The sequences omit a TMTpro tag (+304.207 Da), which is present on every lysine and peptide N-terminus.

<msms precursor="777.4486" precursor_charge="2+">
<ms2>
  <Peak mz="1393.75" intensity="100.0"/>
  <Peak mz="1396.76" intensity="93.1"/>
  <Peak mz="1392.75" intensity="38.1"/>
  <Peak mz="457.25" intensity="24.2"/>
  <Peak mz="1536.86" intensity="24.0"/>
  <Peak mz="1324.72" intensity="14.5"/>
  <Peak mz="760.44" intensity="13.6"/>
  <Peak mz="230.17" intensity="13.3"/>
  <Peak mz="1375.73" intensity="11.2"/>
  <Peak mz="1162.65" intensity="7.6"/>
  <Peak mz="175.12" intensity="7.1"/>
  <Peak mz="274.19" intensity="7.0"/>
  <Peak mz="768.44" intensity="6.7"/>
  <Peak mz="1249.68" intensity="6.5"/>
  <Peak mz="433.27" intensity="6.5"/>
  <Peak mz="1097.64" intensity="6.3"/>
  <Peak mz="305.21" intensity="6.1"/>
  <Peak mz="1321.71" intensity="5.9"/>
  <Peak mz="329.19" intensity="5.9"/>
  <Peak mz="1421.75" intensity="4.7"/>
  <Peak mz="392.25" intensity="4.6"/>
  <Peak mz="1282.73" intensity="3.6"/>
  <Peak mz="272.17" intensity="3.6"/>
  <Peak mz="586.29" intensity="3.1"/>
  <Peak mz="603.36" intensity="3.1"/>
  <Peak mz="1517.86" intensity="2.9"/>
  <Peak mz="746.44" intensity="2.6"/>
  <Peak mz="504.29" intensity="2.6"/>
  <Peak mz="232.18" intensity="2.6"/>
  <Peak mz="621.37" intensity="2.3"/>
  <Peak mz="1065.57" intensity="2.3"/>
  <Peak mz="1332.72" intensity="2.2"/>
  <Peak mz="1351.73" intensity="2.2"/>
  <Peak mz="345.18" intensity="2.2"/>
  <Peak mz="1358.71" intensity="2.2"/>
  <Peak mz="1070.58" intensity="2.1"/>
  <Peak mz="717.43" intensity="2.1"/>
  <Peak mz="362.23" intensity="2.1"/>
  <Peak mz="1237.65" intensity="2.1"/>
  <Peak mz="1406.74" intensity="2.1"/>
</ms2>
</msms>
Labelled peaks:
y1 +R	175.12
y2 +P	272.17
y3 +G	329.19
y4 +Q	457.25
y5 +E	586.29
y8 +GSK	1162.65
b1 +S	392.25
b5	1097.64
b7 +QG	1282.73
precursor-H2O^2	768.44
intact tag	305.21
Top hit: SGSKEQGPR
Estimated confidence: confident, 99%
Molecular formula: C53[13C]14H114N16[15N]4O21
Source protein: Guanine nucleotide-exchange factor SEC12 (Preb, Q9WUQ2)
Protein positions: 108-116
Protein's organism: Mus musculus
Order not shown by the fragments: G2-K4

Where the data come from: Taxon: Mus musculus. Experimental condition: strain: C57BL/6J; genotype: wild type; mixed in run: ages 6, 15, 24 and 30 months. The proteins underwent trypsin digestion. Instrument: Orbitrap Fusion Lumos.